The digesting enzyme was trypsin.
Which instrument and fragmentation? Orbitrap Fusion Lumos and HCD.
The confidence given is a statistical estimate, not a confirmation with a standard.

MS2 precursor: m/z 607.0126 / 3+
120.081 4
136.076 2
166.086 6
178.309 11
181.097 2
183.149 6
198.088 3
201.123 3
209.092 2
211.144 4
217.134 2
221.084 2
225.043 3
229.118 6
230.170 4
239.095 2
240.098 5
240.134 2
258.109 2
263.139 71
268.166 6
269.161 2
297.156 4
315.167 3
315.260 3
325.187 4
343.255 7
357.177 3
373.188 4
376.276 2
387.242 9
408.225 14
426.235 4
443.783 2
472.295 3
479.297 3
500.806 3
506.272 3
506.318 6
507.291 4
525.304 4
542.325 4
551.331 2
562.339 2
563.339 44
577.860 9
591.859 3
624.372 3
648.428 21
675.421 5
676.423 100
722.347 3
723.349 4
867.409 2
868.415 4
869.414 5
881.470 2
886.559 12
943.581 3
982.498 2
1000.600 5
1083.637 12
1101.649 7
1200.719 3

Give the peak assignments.
y1 +F: 166.086
y2 +P: 263.139
b1 +[+229.1629]-I: 343.255
b2 +Y: 506.318
b3 +G: 563.339
b4 +I: 676.423
b6 +PL: 886.559
b7 +G: 943.581
b8 +G: 1000.600
b9 +T: 1101.649
b10 +V: 1200.719
y3-18: 373.188
b9-18: 1083.637
a1: 315.260
a4: 648.428
internal IP-28: 183.149
internal TV: 201.123
internal IP: 211.144
internal VE: 229.118
internal EQ-18: 240.098
internal EQ: 258.109
internal GIP: 268.166
internal GGTV: 315.167
internal PLGG: 325.187
internal VEQ: 357.177
internal PLGGT: 426.235
internal PLGGTV: 525.304
immonium F: 120.081
immonium Y: 136.076
tag ion: 230.170

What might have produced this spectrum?
[+229.1629]-IYGIPLGGTVVEQPF [99%]